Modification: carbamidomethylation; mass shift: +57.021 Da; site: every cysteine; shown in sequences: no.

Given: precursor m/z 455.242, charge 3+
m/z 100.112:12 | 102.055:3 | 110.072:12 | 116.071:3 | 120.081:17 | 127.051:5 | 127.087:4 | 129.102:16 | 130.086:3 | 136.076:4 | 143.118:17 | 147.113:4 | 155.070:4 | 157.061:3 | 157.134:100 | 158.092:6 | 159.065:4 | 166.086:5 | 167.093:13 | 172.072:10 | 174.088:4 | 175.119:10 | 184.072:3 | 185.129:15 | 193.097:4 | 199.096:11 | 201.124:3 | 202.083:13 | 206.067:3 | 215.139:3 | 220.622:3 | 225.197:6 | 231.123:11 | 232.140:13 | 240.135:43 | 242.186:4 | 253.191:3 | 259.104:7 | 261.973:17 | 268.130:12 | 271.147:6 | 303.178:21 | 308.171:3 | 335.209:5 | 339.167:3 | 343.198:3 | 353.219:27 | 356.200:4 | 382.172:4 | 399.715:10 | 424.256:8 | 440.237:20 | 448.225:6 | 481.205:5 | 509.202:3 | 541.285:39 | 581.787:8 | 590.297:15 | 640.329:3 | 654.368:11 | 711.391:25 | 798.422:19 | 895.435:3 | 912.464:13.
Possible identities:
- ALD(-h2o)GINSGITHAGR | 0.85
- another sequence or form | 0.15
Elemental formula: C57H94N20O19 | Calculated mass: 1362.7004 Da | Explained intensity: 59% | Bond coverage: 11 of 13 | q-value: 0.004 | Organism: Homo sapiens | Measured neutral mass: 1362.704 Da
Peak assignments: H immonium (110.072) | a2 (157.134) | y1-NH3 (158.092) | internal NS-CO (174.088) | y1 (175.119) | internal NS-H2O (184.072) | b2 (185.129) | internal NS (202.083) | internal IT (215.139) | y4^2 (220.622) | y2 (232.140) | internal NSG (259.104) | internal LD(-h2o)G (268.130) | y5^2 (271.147) | y3 (303.178) | b4 (339.167) | y7^2 (356.200) | internal D(-h2o)GIN (382.172) | y8^2 (399.715) | y4 (440.237) | y9-NH3^2 (448.225) | y5 (541.285) | y12-NH3^2 (581.787) | y12^2 (590.297) | y6 (654.368) | y7 (711.391) | y8 (798.422) | y9-NH3 (895.435) | y9 (912.464)

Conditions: Source species: Homo sapiens. The sample: material: skin stratum corneum (tape strip); clinical group: actinic keratosis lesion. Cleavage enzyme: trypsin. MS/MS on Q Exactive, fragmentation by HCD.